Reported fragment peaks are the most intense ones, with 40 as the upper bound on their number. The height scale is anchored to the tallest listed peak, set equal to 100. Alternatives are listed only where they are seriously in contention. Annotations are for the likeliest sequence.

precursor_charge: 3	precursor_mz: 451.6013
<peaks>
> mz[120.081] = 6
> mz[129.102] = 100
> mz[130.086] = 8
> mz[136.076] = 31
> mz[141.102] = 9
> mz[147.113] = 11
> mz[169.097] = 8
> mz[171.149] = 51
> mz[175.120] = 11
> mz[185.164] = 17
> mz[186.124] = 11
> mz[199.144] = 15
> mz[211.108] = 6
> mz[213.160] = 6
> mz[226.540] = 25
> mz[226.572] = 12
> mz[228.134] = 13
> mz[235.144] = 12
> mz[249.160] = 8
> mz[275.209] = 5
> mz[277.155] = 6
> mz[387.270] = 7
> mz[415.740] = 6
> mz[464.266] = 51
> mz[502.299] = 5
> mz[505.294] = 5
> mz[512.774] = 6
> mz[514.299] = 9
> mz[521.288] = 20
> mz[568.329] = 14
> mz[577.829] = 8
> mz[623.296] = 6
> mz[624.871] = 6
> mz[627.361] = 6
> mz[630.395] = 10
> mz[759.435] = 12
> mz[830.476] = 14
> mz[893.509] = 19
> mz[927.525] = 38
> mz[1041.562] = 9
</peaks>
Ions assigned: a2 = 171.149 | y8^2+ = 464.266 | y8 = 927.525 | y9^2+ = 521.288 | internal-VI-CO = 185.164 | b2 = 199.144 | y7 = 830.476 | internal-IN = 228.134 | y6 = 759.435 | y1 = 175.120 | y5 = 630.395 | y9 = 1041.562 | internal-PA-CO = 141.102 | y10^2+ = 577.829 | internal-PA = 169.097 | y3 = 387.270 | y7^2+ = 415.740 | internal-VI = 213.160 | y9-NH3^2+ = 512.774 | y11^2+ = 627.361 | y4 = 502.299
Candidate: VVINPAEKDLVR 99%
Modifications: none; Molecular formula: C60H105N17O18; Theoretical neutral mass: 1351.7823 Da; Matched intensity: 52%; Bonds covered: 10 of 11; Organism: Fervidobacterium pennivorans; Residues whose order the peaks leave open: L10-V11

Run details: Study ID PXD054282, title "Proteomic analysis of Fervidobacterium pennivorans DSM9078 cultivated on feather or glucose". The biological material was derived from Fervidobacterium pennivorans DSM 9078. Proteins were extracted by bead-beating, briefly run into SDS-PAGE as a single band, alkylated and digested with trypsin. Peptides were analysed on an Orbitrap Exploris 480 in data-dependent mode and quantified by spectral counting. The sample: strain: DSM 9078; genome: CP003260. Digest: trypsin. Acquisition was done on Orbitrap Exploris 480.